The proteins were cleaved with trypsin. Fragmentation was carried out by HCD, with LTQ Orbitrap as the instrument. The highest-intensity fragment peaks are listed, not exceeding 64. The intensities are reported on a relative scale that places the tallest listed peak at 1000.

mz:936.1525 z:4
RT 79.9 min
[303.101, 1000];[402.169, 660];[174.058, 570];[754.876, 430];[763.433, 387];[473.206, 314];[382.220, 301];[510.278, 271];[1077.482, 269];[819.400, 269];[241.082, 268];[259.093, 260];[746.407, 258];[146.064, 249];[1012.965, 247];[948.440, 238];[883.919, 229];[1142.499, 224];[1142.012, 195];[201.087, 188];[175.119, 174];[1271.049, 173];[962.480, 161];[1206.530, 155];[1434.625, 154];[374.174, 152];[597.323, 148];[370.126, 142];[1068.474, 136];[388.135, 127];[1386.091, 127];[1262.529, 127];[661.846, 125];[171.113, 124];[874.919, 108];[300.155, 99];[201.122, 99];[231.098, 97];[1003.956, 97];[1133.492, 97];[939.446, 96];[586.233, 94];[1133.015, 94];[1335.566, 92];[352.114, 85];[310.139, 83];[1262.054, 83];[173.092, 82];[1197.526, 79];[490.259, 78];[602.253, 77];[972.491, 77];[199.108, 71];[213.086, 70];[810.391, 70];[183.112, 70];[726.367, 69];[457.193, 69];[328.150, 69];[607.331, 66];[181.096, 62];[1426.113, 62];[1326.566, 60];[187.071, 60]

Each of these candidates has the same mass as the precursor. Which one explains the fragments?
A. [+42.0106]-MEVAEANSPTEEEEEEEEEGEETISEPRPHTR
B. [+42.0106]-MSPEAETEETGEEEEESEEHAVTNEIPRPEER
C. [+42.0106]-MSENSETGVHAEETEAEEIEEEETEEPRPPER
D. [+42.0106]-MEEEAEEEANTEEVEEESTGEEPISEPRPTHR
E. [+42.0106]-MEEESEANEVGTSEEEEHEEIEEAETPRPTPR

Option A.

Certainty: very high
Ion assignments: a1 at 146.064 | int(VA) at 171.113 | int(AE-CO) at 173.092 | b1 at 174.058 | y1 at 175.119 | int(PT-H2O) at 181.096 | int(IS-H2O) at 183.112 | int(EG) at 187.071 | int(PT) at 199.108 | int(AE) at 201.087 | int(IS) at 201.122 | int(TE-H2O) at 213.086 | int(TE) at 231.098 | int(EE-H2O) at 241.082 | int(EE) at 259.093 | int(EVA) at 300.155 | b2 at 303.101 | int(PTE-H2O) at 310.139 | int(PTE) at 328.150 | int(EEE-H2O) at 370.126 | a3 at 374.174 | y6 2+ at 382.220 | int(EEE) at 388.135 | b3 at 402.169 | int(PTEE) at 457.193 | b4 at 473.206 | y8 2+ at 490.259 | y4 at 510.278 | int(PTEEE) at 586.233 | y10 2+ at 597.323 | b5 at 602.253 | y11 2+ at 661.846 | y12 2+ at 726.367 | y6-NH3 at 746.407 | y13 2+ at 754.876 | y6 at 763.433 | y14-H2O 2+ at 810.391 | y14 2+ at 819.400 | y15-H2O 2+ at 874.919 | y15 2+ at 883.919 | y16 2+ at 948.440 | y8-NH3 at 962.480 | y17-H2O 2+ at 1003.956 | y17 2+ at 1012.965 | y18-H2O 2+ at 1068.474 | y18 2+ at 1077.482 | y19-NH3 2+ at 1133.492 | y19 2+ at 1142.012 | y20-H2O 2+ at 1197.526 | y20 2+ at 1206.530 | y21-H2O 2+ at 1262.054 | y21-NH3 2+ at 1262.529 | y21 2+ at 1271.049 | y22-H2O 2+ at 1326.566 | y22 2+ at 1335.566 | y23 2+ at 1386.091 | y24-NH3 2+ at 1426.113 | y24 2+ at 1434.625